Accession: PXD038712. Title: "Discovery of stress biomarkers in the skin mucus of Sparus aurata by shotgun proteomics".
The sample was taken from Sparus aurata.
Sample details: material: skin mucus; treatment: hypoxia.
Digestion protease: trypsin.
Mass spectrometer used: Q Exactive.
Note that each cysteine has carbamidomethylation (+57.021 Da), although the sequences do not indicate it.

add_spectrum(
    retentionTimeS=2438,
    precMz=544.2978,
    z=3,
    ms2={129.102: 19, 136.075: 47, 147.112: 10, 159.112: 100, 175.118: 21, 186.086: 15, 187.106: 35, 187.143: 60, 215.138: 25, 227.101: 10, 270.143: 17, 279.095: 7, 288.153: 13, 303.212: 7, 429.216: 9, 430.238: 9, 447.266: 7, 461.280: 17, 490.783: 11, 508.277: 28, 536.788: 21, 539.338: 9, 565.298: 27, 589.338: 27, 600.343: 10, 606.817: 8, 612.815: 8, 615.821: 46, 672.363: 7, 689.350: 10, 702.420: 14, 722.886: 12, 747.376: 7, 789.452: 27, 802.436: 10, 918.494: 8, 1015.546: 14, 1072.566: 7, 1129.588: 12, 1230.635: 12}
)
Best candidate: SVTLTGGPESIQSAKR (99%)
Mods: none
Theoretical neutral mass: 1629.8686 Da
Precursor error: +1.8 ppm
Cleavages seen: 13 of 15
Source protein: Far upstream element (FUSE) binding protein 1 (FUBP1, A0A671VBB2)
Residues: 162-177
Species: Sparus aurata
Measured neutral mass: 1629.872 Da
Fragment matches:
159.11  a2
175.12  y1
187.11  b2
187.14  int TL-28
215.14  int TL
227.10  int PE
270.14  b3-18
288.15  b3
303.21  y2
461.28  y4
508.28  y9(2+)
536.79  y10(2+)
565.30  y11(2+)
589.34  y5
606.82  y12-18(2+)
615.82  y12(2+)
672.36  y13(2+)
702.42  y6
722.89  y14(2+)
789.45  y7
918.49  y8
1015.55  y9
1072.57  y10
1129.59  y11
1230.64  y12